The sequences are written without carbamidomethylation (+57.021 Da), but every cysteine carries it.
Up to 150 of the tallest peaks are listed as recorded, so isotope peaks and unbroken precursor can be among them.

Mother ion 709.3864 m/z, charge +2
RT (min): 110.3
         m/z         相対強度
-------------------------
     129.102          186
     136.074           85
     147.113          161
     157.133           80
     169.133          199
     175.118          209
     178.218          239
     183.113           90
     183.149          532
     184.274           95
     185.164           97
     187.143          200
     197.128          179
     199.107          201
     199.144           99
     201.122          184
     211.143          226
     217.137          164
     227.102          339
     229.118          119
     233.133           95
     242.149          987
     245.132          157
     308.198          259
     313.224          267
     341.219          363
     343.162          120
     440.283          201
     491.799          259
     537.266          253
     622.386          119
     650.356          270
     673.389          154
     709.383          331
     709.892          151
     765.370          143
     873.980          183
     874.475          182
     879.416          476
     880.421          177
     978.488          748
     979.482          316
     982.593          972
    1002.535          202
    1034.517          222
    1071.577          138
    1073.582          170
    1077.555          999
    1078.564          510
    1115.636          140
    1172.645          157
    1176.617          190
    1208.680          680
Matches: unidentified

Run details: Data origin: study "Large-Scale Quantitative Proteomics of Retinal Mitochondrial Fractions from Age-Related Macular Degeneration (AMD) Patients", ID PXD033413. The material is from Homo sapiens. Proteolysis: trypsin. The measurements were made on Orbitrap Fusion Lumos.